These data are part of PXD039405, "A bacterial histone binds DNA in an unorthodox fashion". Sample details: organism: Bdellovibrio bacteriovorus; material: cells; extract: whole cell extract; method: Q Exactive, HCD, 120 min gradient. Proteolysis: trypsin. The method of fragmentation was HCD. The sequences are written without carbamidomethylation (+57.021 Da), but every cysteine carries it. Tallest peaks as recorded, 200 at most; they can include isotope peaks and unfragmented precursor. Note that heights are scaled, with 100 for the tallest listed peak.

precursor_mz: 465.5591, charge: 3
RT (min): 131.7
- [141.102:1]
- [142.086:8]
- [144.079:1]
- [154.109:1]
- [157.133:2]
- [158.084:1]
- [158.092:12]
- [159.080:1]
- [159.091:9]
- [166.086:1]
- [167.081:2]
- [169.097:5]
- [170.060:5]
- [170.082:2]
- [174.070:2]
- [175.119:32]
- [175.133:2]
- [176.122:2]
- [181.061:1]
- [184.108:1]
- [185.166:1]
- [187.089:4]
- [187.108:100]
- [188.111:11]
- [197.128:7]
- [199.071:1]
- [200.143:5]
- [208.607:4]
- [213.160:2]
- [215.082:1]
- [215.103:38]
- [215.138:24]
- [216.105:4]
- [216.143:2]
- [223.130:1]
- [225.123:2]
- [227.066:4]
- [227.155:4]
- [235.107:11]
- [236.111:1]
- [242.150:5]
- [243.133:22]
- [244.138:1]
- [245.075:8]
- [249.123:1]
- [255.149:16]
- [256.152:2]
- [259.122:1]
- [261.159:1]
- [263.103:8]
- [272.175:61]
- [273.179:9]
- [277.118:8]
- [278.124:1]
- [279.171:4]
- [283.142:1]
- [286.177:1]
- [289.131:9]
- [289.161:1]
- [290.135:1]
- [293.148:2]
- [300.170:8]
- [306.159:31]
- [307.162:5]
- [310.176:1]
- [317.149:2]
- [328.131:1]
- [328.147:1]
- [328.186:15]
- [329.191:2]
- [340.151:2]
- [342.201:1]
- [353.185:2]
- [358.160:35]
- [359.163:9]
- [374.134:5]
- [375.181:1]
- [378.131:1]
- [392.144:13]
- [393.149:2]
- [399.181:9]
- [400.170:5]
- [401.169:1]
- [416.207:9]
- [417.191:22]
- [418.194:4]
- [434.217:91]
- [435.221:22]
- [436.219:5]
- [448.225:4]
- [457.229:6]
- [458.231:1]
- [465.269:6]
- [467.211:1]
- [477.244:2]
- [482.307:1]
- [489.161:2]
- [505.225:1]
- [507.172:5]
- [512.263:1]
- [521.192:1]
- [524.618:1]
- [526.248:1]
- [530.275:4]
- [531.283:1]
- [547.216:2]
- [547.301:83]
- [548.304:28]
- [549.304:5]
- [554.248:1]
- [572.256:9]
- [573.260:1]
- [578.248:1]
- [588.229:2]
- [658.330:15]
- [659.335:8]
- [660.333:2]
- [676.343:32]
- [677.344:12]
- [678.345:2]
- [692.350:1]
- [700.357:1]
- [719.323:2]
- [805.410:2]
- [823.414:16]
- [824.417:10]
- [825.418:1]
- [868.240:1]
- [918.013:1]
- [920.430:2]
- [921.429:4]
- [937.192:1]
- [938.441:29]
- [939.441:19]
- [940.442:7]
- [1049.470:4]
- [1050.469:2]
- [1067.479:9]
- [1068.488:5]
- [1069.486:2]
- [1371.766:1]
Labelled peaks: y(1)-NH3 = 158.092 | y(1) = 175.119 | y(1) iso1 = 176.122 | internal VL-CO = 185.166 | a(2) = 187.108 | a(2) iso1 = 188.111 | internal VL = 213.160 | b(2) = 215.103 | internal LE-CO = 215.138 | b(2) iso1 = 216.105 | internal LE-CO iso1 = 216.143 | internal LE-H2O = 225.123 | internal ED-H2O = 227.066 | internal DF-CO = 235.107 | internal DF-CO iso1 = 236.111 | internal IQ = 242.150 | internal LE = 243.133 | internal LE iso1 = 244.138 | internal ED = 245.075 | internal FE-CO = 249.123 | internal DF = 263.103 | internal FE = 277.118 | internal FE iso1 = 278.124 | y(2)-NH3 = 289.131 | y(2)-NH3 iso1 = 290.135 | y(2) = 306.159 | y(2) iso1 = 307.162 | b(3)-H2O = 310.176 | b(3) = 328.186 | b(3) iso1 = 329.191 | internal LED-H2O = 340.151 | internal VLE = 342.201 | internal LED = 358.160 | internal LED iso1 = 359.163 | internal EDF-H2O = 374.134 | internal EDF = 392.144 | internal EDF iso1 = 393.149 | y(3)-H2O = 416.207 | y(3)-NH3 = 417.191 | y(3)-NH3 iso1 = 418.194 | y(3) = 434.217 | y(3) iso1 = 435.221 | b(4) = 457.229 | b(4) iso1 = 458.231 | internal LEDF = 505.225 | y(4)-NH3 = 530.275 | y(4) = 547.301 | y(4) iso1 = 548.304 | y(4) iso2 = 549.304 | b(5)-H2O = 554.248 | b(5) = 572.256 | b(5) iso1 = 573.260 | y(5)-H2O = 658.330 | y(5)-H2O iso1 = 659.335 | y(5)-H2O iso2 = 660.333 | y(5) = 676.343 | y(5) iso1 = 677.344 | y(5) iso2 = 678.345 | b(6) = 719.323 | y(6) = 823.414 | y(6) iso1 = 824.417 | y(6) iso2 = 825.418 | y(7)-H2O = 920.430 | y(7) = 938.441 | y(7) iso1 = 939.441 | y(7) iso2 = 940.442 | y(8)-H2O = 1049.470 | y(8)-H2O iso1 = 1050.469 | y(8) = 1067.479 | y(8) iso1 = 1068.488 | y(8) iso2 = 1069.486
Suggested sequence: DVLEDFEIQMR
Probability correct: 0.99
Modified residues: none
Molecular formula: C60H95N15O21S
Monoisotopic mass: 1393.6548 Da
Mass error: +0.5 ppm
Cleavages seen: 9 of 10
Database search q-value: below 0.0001